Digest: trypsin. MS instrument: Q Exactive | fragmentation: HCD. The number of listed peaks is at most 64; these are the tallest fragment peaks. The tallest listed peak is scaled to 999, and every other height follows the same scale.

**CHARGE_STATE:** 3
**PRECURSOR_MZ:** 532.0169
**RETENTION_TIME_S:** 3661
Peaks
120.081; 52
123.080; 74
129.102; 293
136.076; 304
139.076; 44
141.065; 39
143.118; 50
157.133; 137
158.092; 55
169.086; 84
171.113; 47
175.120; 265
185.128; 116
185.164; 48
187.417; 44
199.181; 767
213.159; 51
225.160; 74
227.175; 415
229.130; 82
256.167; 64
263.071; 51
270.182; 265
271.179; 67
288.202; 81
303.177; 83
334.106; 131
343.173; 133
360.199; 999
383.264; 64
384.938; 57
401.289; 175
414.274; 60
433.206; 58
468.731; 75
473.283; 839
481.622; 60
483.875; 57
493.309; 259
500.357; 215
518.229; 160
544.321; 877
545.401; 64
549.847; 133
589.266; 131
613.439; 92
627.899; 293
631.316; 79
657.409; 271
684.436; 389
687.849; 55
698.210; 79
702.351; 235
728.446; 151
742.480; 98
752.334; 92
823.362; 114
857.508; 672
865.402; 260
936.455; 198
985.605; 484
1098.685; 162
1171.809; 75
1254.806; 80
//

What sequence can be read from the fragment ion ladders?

Charge 3+ and m/z 532.0169 put the neutral mass of the precursor at 1593.029 Da.

The y series is read from the C-terminus and starts from water plus a proton (19.018):
y1 175.120: +156.102 = R
y2 288.202: +113.082 = L/I
y3 401.289: +113.087 = L/I
y4 500.357: +99.068 = V
y5 613.439: +113.082 = L/I
y6 742.480: +129.041 = E
y7 857.508: +115.028 = D
y8 985.605: +128.097 = K
y9 1098.685: +113.080 = L/I
Last y ion to MH+: 495.35 = a gap (residues unknown)

Combined: <495.35>LKDELVLLR. These steps give only the mass of each gap. Any L could be I.

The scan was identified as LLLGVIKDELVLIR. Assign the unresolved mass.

The gap of 495.35 is LLLGV, calculated 495.342.
Whole peptide: calculated 1593.023 Da, measured 1593.029.

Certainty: near certain
Marked peaks:
y1-NH3: 158.092
y1: 175.120
a2: 199.181
b2: 227.175
LGV internal: 270.182
y2-NH3: 271.179
y2: 288.202
LLGV internal: 383.264
y3: 401.289
y8 2+: 493.309
y4: 500.357
y9 2+: 549.847
y5: 613.439
y11 2+: 627.899
y12 2+: 684.436
y6: 742.480
y7: 857.508
y8: 985.605
y9: 1098.685
Probably co-isolated: ALDM(ox)ALAYALAIGGAR [z=3] - b2 185.128, y3 303.177, y4 360.199, y5 473.283, b5 518.229, y6 544.321, b6 631.316, y7 657.409, b7 702.351, y8 728.446, b9 936.455